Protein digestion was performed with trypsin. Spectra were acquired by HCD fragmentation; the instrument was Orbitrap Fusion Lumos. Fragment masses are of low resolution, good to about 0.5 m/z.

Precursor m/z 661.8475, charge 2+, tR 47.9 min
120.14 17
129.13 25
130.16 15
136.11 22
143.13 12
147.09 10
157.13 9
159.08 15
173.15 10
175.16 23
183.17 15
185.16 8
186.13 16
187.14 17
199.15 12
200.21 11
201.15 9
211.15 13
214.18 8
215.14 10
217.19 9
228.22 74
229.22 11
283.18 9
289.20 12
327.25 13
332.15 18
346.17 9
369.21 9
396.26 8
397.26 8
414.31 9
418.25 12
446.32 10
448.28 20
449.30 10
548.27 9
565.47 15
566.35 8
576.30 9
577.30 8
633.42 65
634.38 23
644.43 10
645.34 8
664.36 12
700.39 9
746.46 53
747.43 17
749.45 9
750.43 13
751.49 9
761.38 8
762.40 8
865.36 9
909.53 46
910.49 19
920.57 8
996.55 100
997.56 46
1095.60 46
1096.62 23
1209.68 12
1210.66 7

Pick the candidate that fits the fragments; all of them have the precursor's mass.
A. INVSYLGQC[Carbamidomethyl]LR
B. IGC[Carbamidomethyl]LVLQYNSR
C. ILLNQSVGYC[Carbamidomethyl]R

Option A, INVSYLGQC[Carbamidomethyl]LR. Count of matched b and y ions: 14 for A, 3 for B and 5 for C.

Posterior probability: 0.99
Matched peaks: 175.16 is y1 | 448.28 is y3 | 576.30 is y4 | 633.42 is y5 | 746.46 is y6 | 909.53 is y7 | 996.55 is y8 | 1095.60 is y9 | 1209.68 is y10 | 228.22 is b2 | 327.25 is b3 | 414.31 is b4 | 157.13 is y1-H2O | 211.15 is b2-NH3 | 396.26 is b4-H2O | 397.26 is b4-NH3 | 136.11 is immonium Y | 634.38 is y5 M+1 | 910.49 is y7 M+1 | 997.56 is y8 M+1 | 1096.62 is y9 M+1 | 1210.66 is y10 M+1